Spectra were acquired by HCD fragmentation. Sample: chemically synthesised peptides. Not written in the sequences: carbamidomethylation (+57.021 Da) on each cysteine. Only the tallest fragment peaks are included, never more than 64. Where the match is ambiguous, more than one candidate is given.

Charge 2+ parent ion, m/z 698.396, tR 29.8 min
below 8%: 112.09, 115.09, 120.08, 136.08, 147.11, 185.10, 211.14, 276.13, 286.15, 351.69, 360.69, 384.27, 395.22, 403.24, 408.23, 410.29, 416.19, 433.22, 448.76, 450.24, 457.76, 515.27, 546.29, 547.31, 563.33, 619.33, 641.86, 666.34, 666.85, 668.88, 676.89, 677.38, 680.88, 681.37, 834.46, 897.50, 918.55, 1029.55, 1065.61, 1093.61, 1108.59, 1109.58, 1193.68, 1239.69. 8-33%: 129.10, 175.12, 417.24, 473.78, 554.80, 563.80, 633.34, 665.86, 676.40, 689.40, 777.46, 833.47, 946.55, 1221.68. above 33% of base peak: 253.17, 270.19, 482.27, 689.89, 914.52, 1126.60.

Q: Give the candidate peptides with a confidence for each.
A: IRPDHTLLFQR
P(correct): 0.99

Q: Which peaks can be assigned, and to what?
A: imm R-NH3 112.09, imm F 120.08, y1 175.12, b2-NH3 253.17, b2 270.19, internal FQ 276.13, y2-NH3 286.15, b6-H2O(2+) 351.69, b6(2+) 360.69, b7-H2O(2+) 408.23, b7(2+) 417.24, y3-NH3 433.22, y7-H2O(2+) 448.76, y3 450.24, y7(2+) 457.76, b8(2+) 473.78, b4 482.27, y8(2+) 515.27, b9(2+) 547.31, y9-H2O(2+) 554.80, y4 563.33, y9(2+) 563.80, b5 619.33, y10-NH3(2+) 633.34, y10(2+) 641.86, parent-H2O(2+) 689.40, parent-NH3(2+) 689.89, y6 777.46, b7 833.47, y7-NH3 897.50, y7 914.52, a8 918.55, b8 946.55, y8 1029.55, b9 1093.61, y9-H2O 1108.59, y9-NH3 1109.58, y9 1126.60, a10 1193.68, b10 1221.68